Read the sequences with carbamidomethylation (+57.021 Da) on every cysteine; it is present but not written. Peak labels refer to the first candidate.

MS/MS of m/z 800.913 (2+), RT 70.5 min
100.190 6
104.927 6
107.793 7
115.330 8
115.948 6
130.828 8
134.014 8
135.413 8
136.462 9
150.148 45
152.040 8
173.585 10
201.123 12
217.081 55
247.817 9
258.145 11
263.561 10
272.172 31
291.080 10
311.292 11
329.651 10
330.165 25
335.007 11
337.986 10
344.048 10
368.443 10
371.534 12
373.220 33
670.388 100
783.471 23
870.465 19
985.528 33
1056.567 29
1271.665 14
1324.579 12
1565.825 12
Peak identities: 272.172 [y2 +PR]; 373.220 [y3 +T]; 670.388 [y6 +PSL]; 783.471 [y7 +L]; 985.528 [y9 +SD]; 1056.567 [y10 +A]; 1271.665 [y12 +SQ]; 217.081 [b2 +SE]; 330.165 [b3 +L]; 201.123 [int LS]
Leading candidate: SELSQASDLPSLTPR, 99%
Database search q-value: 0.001
From protein: ADAMTS like 4 (ADAMTSL4, A0A9L0T191)
Taxon: Equus caballus
Precursor neutral mass: 1599.811 Da

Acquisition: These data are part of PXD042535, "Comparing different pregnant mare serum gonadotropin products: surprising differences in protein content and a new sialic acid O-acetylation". Organism of origin: Equus caballus. The study compares the protein composition and the site-specific N-glycosylation of four commercial pregnant mare serum gonadotropin (equine chorionic gonadotropin) products by proteomics. Each product is one run, analysed for protein identification and glycopeptides. Sample details: material: pregnant mare serum gonadotropin product; product: company C. Protein digestion was performed with trypsin. What were the spectra measured on? Q Exactive.